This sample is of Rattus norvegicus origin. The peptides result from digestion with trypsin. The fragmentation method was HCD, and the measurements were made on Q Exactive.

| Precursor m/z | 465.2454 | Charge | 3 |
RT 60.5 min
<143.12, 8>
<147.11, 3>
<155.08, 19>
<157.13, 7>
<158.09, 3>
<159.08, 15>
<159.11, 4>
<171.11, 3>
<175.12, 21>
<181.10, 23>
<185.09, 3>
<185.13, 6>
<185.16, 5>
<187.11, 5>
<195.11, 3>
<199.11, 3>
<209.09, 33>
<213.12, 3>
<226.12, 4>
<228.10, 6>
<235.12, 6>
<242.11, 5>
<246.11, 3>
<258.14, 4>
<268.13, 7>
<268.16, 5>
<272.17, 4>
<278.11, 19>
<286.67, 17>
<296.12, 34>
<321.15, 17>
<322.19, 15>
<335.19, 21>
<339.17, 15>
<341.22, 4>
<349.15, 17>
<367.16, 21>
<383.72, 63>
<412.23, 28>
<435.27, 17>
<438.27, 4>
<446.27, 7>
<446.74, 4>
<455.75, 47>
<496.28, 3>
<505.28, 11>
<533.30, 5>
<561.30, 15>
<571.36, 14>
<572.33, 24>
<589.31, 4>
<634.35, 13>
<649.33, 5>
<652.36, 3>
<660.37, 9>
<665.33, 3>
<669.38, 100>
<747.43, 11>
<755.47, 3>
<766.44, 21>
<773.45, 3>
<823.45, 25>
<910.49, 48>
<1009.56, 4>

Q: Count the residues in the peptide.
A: The peptide has 13 residues.

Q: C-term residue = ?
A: Arginine, R.

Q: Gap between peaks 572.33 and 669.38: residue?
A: Delta = 97.05; match: proline (P) (residue mass 97.05).

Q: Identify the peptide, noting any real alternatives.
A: EPSAVSGPPHLFR
Reliability: firm

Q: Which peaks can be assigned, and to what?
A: {"internal-AV-28": 143.12, "internal-GP": 155.08, "y1-17": 158.09, "internal-SA": 159.08, "internal-VS-28": 159.11, "internal-AV": 171.11, "y1": 175.12, "internal-PS": 185.09, "internal-VS": 187.11, "internal-PP": 195.11, "a2": 199.11, "b2-18": 209.09, "internal-PH": 235.12, "internal-SGP": 242.11, "internal-SAV": 258.14, "y4^2": 286.67, "b3-18": 296.12, "y2": 322.19, "y5^2": 335.19, "internal-SGPP": 339.17, "b4-18": 367.16, "y6^2": 383.72, "y7^2": 412.23, "y3": 435.27, "y8-18^2": 446.74, "y8^2": 455.75, "y9-18^2": 496.28, "y9^2": 505.28, "y4": 572.33, "y5-17": 652.36, "y5": 669.38, "y6": 766.44, "y7": 823.45, "y8": 910.49, "y9": 1009.56}

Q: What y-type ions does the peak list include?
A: y1, y2, y3, y4, y5, y6, y7, y8 and y9.

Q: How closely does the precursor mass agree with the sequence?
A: A theoretical m/z of 465.2456 puts the error at -0.4 ppm.

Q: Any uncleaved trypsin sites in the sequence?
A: No site was missed.

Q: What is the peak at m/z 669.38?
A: The identity of the m/z 669.38 peak is y5: the last 5 residues (PHLFR), charge 1+.